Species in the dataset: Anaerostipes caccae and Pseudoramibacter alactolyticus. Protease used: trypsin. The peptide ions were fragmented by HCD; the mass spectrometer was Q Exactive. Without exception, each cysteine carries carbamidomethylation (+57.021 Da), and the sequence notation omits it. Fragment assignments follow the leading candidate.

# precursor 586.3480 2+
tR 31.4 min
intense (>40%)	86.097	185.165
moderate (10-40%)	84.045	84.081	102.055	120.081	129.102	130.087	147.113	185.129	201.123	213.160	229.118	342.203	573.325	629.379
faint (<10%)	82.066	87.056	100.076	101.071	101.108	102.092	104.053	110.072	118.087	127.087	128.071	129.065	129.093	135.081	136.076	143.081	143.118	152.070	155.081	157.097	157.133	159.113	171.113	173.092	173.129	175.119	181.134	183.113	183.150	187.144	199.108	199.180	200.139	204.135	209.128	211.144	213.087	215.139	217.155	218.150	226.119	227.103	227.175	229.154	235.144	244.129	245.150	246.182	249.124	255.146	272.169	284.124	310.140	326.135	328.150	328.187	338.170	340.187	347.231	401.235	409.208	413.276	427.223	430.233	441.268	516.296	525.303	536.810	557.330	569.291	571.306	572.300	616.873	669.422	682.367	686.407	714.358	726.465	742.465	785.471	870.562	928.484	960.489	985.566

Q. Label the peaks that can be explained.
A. 175.119 y1 +R, 272.169 y2 +P, 516.296 y4 +MI, 629.379 y5 +L, 742.465 y6 +L, 870.562 y7 +K, 536.810 y9++ +SD, 430.233 b4, 255.146 y2-NH3, 284.124 b3-H2O, 525.303 b5-H2O, 159.113 a2, 84.081 imm(K-NH3), 86.097 imm(L/I), 101.108 imm(K), 104.053 imm(M)

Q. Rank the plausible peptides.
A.
1. VSDKLLMIPR	secure, 99%

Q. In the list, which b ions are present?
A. b4.

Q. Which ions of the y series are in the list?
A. y1, y2, y4, y5, y6, y7 and y9.

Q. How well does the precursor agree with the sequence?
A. Referenced to the computed m/z of 586.3470, the error is +1.7 ppm.

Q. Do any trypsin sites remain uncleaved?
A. 1 altogether: after K4.